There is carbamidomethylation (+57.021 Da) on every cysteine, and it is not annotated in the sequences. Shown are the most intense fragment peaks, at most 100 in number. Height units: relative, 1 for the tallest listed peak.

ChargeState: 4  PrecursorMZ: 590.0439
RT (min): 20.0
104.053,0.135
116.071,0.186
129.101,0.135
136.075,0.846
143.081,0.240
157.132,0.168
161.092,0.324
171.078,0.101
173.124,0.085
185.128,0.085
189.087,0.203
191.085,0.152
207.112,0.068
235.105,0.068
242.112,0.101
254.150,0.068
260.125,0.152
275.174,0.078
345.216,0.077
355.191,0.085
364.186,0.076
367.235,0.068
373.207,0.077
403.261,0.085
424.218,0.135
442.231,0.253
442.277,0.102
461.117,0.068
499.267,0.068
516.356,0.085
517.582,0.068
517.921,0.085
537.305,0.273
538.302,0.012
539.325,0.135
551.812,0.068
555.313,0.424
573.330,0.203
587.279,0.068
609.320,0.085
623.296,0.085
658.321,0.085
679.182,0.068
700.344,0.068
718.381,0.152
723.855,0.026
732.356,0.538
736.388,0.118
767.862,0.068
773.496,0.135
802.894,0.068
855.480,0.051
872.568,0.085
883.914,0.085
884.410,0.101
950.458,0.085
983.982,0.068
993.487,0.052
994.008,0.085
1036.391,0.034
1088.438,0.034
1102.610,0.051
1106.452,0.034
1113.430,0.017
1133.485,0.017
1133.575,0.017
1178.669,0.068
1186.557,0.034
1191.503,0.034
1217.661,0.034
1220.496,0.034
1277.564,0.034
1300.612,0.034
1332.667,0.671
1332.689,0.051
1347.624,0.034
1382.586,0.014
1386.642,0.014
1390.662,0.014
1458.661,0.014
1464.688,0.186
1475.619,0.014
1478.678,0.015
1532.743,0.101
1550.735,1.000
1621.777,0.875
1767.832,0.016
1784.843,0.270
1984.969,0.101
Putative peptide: STAISLYASMDDDDVKEIKQK
Confidence in the match: 99%
Modifications: none
Calculated monoisotopic mass: 2356.1468 Da
Precursor mass error: -0.1 ppm
Matched intensity: 73%
Bonds covered: 15 of 20
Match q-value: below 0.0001
Stretches of unproven order: S1-T2, S5-L6, K16-E17, Q20-K21
Annotation:
275.174 y2
403.261 y3
516.356 y4
773.496 y6
872.568 y7
1102.610 y9
551.812 y9++
1217.661 y10
609.320 y10++
1332.667 y11
732.356 y12++
1550.735 y13
517.582 y13+++
1621.777 y14
1784.843 y15
1984.969 y17
189.087 b2
260.125 b3
373.207 b4
573.330 b6
736.388 b7
129.101 y1-H2O
658.321 y11-NH3++
723.855 y12-NH3++
1532.743 y13-H2O
1767.832 y15-NH3
883.914 y15-H2O++
884.410 y15-NH3++
983.982 y17-H2O++
171.078 b2-H2O
242.112 b3-H2O
355.191 b4-H2O
442.231 b5-H2O
555.313 b6-H2O
718.381 b7-H2O
161.092 a2
345.216 a4
157.132 int(AI-CO)
185.128 int(AI)
364.186 int(SLY)
461.117 int(DDDD)
104.053 imm. M
136.075 imm. Y

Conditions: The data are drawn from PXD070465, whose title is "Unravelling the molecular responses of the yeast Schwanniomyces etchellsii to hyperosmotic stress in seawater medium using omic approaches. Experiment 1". The sample: organism: Schwanniomyces etchellsii; strain: CECT 11406; material: yeast cells. Digested with trypsin. Acquisition instrument: TripleTOF 6600+.